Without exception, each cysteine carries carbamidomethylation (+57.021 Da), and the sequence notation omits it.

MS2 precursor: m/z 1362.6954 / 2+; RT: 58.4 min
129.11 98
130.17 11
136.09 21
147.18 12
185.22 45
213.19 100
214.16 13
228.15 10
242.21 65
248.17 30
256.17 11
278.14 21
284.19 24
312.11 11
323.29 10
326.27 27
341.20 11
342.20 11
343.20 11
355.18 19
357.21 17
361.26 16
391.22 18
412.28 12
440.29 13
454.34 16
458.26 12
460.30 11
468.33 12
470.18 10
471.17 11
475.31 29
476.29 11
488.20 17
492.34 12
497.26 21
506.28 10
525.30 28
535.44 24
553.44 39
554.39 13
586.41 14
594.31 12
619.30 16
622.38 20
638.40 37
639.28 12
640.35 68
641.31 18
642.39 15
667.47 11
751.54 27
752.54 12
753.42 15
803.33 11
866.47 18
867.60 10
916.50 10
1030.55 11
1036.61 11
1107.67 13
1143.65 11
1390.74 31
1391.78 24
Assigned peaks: 147.18 [y1 +K], 248.17 [y2 +T], 361.26 [y3 +L], 475.31 [y4 +N], 638.40 [y5 +Y], 751.54 [y6 +I], 866.47 [y7 +D], 1036.61 [y9 +GI], 1107.67 [y10 +A], 1390.74 [y13 +PGE], 213.19 [b2 +IV], 326.27 [b3 +I], 454.34 [b4 +K], 553.44 [b5 +V], 667.47 [b6 +N], 129.11 [y1-H2O], 458.26 [y4-NH3], 535.44 [b5-H2O], 185.22 [a2], 1143.65 [a10], 136.09 [Y immonium], 476.29 [y4+i], 554.39 [b5+i], 639.28 [y5+i], 752.54 [y6+i], 867.60 [y7+i], 1391.78 [y13+i]
Proposed sequence: IVIKVNEDEMYPGEAGIDIYNLTK, probability 0.99
Formula: C122H194N28O40S; Theoretical neutral mass: 2723.3728 Da; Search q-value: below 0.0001; Order taken from the database: I1-V2, E7-Y11, P12-E14, G16-I17

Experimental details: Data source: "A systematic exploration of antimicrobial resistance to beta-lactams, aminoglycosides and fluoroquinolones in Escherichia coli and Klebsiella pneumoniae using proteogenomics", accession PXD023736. Derived from Escherichia coli. enzyme=trypsin. Instrument: Orbitrap Fusion Lumos (fragmentation by HCD). MS2 resolution: low (0.5 m/z tolerance).